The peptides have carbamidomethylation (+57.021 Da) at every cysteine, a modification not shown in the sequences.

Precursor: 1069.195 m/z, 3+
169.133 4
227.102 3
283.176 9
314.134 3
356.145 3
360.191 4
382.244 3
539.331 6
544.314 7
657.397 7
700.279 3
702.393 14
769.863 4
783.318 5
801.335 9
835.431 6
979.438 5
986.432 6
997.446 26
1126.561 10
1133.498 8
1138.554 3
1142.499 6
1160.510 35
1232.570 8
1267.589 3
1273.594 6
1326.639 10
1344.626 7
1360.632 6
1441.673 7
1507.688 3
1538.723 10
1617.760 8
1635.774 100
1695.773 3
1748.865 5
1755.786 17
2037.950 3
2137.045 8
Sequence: SPEEGAETPVYLALLPPDAEGPHGQFVQEK (0.98)
Modifications: none
Elemental formula: C144H217N35O48
Calculated mass: 3204.5615 Da
Explained intensity: 75%
Cleavages seen: 15 of 29
Residues the ladder does not order: S1-E3, E4-E7, P9-V10, A19-E20, P22-H23, G24-K30
Identified fragments:
169.133 4 ?
227.102 3 int(PE)
283.176 9 ?
314.134 3 b3
356.145 3 int(PEE)
360.191 4 int(PVY)
382.244 3 ?
539.331 6 ?
544.314 7 int(PVYLA)
657.397 7 int(PVYLAL)
700.279 3 b7
702.393 14 ?
769.863 4 y14^2+
783.318 5 b8-H2O
801.335 9 b8
835.431 6 y7
979.438 5 b10-H2O
986.432 6 ?
997.446 26 b10
1126.561 10 y10
1133.498 8 ?
1138.554 3 ?
1142.499 6 b11-H2O
1160.510 35 b11
1232.570 8 ?
1267.589 3 ?
1273.594 6 b12
1326.639 10 y12
1344.626 7 b13
1360.632 6 ?
1441.673 7 y13
1507.688 3 ?
1538.723 10 y14
1617.760 8 y15-H2O
1635.774 100 y15
1695.773 3 ?
1748.865 5 y16
1755.786 17 ?
2037.950 3 ?
2137.045 8 b21

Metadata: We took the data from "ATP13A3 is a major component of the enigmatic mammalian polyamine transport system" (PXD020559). Sample: Cricetulus griseus. Recorded for this sample: strain: CHO cells; material: cells; extract: membrane fraction. The proteins were cleaved with trypsin. What were the spectra measured on? Q Exactive HF. Note that fragments of known charge are reported as if singly charged.